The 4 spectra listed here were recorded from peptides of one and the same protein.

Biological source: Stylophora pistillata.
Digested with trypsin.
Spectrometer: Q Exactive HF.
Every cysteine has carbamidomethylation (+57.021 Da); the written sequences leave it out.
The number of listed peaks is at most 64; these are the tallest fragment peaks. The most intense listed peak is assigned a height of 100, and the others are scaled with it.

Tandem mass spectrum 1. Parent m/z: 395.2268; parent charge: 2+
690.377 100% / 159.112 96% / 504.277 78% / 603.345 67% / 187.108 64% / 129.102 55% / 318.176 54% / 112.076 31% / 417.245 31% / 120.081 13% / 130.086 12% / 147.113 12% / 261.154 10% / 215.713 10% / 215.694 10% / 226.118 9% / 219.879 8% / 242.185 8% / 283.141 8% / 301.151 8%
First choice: VSVSVGNK - high
Explained peaks: {"y1-H2O": 129.102, "y1-NH3": 130.086, "y1": 147.113, "a2": 159.112, "b2": 187.108, "y2": 261.154, "y3-NH3": 301.151, "y3": 318.176, "y4": 417.245, "y5": 504.277, "y6": 603.345, "y7": 690.377}

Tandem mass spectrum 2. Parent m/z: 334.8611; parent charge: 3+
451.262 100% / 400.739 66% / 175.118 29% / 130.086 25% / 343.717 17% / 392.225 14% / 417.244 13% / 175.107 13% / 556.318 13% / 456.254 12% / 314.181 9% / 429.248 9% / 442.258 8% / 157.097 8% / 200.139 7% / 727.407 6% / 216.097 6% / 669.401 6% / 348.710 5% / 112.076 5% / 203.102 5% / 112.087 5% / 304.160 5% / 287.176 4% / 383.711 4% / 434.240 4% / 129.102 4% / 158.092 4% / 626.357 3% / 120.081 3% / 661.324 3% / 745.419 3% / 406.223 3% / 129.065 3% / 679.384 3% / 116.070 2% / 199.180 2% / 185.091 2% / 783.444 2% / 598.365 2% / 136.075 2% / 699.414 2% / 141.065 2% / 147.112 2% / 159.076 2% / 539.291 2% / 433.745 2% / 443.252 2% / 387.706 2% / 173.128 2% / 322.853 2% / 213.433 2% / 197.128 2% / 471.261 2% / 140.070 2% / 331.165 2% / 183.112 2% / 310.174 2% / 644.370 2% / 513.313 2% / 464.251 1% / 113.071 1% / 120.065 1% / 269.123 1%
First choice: TTNIRIER - high
Explained peaks: {"R-NH3 immonium": 112.087, "y1-NH3": 158.092, "a2": 175.107, "y1": 175.118, "b2-H2O": 185.091, "b2": 203.102, "internal TN": 216.097, "y4 2+": 287.176, "y2": 304.160, "y5 2+": 343.717, "y6-NH3 2+": 392.225, "y6 2+": 400.739, "y3": 417.244, "y7-H2O 2+": 442.258, "y7 2+": 451.262, "y4-NH3": 556.318, "y5-NH3": 669.401, "b6": 699.414, "y6-NH3": 783.444}

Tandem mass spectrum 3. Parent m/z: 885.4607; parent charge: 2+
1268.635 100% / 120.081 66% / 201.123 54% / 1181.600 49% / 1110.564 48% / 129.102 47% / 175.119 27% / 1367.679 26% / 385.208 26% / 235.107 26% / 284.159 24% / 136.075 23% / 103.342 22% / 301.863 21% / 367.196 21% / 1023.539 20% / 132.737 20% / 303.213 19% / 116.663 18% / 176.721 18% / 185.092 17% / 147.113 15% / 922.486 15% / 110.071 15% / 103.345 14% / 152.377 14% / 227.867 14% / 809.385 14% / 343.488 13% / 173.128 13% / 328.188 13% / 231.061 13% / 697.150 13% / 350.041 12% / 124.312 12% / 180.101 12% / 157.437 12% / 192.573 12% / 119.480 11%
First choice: SLTTVSASTFTLDVEAK - high
Explained peaks: {"F immonium": 120.081, "y1-H2O": 129.102, "y1": 147.113, "a2": 173.128, "b2": 201.123, "b3-H2O": 284.159, "internal LDV": 328.188, "b4-H2O": 385.208, "y8": 922.486, "y9": 1023.539, "y10": 1110.564, "y11": 1181.600, "y12": 1268.635}

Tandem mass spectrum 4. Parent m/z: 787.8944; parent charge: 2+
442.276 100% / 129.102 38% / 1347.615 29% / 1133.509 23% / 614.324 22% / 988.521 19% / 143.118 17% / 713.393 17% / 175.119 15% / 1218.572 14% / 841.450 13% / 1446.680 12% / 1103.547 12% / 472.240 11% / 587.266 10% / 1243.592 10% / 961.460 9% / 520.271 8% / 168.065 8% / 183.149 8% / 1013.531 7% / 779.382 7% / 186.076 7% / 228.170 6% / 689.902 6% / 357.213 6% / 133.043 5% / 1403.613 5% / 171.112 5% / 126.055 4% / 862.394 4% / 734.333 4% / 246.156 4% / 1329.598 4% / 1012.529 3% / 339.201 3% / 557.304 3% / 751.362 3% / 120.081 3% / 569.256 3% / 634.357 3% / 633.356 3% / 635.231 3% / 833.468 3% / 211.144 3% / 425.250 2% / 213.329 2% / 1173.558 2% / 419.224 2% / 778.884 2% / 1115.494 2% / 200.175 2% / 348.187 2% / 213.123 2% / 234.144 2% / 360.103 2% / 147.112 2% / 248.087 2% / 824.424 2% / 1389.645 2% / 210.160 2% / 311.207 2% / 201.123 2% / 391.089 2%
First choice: KVEDDFQVGDPVAR - high
Explained peaks: {"F immonium": 120.081, "internal VA-CO": 143.118, "internal VA": 171.112, "y1": 175.119, "a2": 200.175, "b2-H2O": 210.160, "b2-NH3": 211.144, "b2": 228.170, "y2": 246.156, "b3-H2O": 339.201, "b3": 357.213, "internal EDD": 360.103, "y4-NH3": 425.250, "y4": 442.276, "b4": 472.240, "y5": 557.304, "b5-H2O": 569.256, "b5": 587.266, "y6": 614.324, "y7": 713.393, "b6": 734.333, "precursor-H2O 2+": 778.884, "precursor-NH3 2+": 779.382, "y8-NH3": 824.424, "y8": 841.450, "b7": 862.394, "b8": 961.460, "y9": 988.521, "y10": 1103.547, "b10-H2O": 1115.494, "b10": 1133.509, "y11": 1218.572, "y12-H2O": 1329.598, "y12": 1347.615, "y13": 1446.680}

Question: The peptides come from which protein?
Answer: Protocadherin Fat 4 (FAT4, A0A2B4T2G2).